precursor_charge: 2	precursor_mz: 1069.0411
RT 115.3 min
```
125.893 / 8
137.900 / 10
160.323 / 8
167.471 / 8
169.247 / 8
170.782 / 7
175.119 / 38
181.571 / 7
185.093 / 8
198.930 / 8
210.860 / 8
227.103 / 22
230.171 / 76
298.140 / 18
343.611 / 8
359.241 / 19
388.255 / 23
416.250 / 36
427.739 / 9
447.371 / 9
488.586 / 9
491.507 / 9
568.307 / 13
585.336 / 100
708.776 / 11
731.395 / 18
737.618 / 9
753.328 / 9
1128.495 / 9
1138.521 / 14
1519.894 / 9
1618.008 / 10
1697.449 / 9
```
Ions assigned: y1 = 175.119, int PE = 227.103, whole tag = 230.171, int PEA = 298.140, y3 = 359.241, a1 = 388.255, b1 = 416.250, y5-17 = 568.307, y5 = 585.336, b4 = 731.395, b7 = 1138.521
Likeliest peptide: [+229.1629]-WISDYEDSVLDPEALR, fairly high, 90%
Modified residues: a TMT 6/10/11-plex tag on the N-terminus; Theoretical neutral mass: 2136.0578 Da; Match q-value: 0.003; Protein: Ribosomal RNA-processing protein 7 homolog A (Rrp7a, Q9D1C9); Location: 155-170; Order not shown by the fragments: I2-D4, Y5-D7, S8-D11, P12-E13, A14-L15

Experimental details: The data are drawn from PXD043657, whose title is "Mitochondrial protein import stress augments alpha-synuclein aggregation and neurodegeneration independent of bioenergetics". Sample: Mus musculus. Sample conditions: material: spinal cord, Triton X-100 insoluble fraction; extract: 0.5% Triton X-100 insoluble fraction. Proteins were proteolysed with trypsin. The mass spectrometer was Orbitrap Fusion Lumos.